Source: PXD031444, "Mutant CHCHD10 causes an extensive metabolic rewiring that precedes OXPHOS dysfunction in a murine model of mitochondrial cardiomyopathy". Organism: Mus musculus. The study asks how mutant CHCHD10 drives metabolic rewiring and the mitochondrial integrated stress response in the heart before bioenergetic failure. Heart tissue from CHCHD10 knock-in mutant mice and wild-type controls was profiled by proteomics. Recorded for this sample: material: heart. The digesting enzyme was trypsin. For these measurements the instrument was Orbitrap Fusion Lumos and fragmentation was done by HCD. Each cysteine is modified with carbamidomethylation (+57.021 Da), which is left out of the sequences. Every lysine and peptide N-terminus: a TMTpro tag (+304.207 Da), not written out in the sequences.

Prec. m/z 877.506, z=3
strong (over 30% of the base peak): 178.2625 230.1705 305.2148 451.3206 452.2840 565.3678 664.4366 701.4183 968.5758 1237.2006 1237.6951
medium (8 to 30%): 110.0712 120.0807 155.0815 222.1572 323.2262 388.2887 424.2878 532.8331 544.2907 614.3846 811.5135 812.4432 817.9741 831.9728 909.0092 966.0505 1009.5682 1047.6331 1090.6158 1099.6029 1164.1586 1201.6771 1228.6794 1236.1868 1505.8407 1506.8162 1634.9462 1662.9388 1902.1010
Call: FLVFPRPVCLEPGISYK
Chance of being right: 0.99
Runners-up: none
Formula: C113[13C]14H198N24[15N]4O29S
Intensity explained: 51%
Bonds covered: 9 of 16
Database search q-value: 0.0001
Source protein: Laminin subunit beta-2 (Lamb2, Q61292)
Taxon: Mus musculus
Precursor neutral mass: 2629.496 Da
Peak annotations:
imm. F: 120.0807
PG internal: 155.0815
cleaved tag: 305.2148
a1: 424.2878
y1: 451.3206
b1: 452.2840
b6 2+: 532.8331
b2: 565.3678
y2: 614.3846
b3: 664.4366
y3: 701.4183
b11 2+: 831.9728
b13 2+: 909.0092
y6: 968.5758
b6-NH3: 1047.6331
a11: 1634.9462
b11: 1662.9388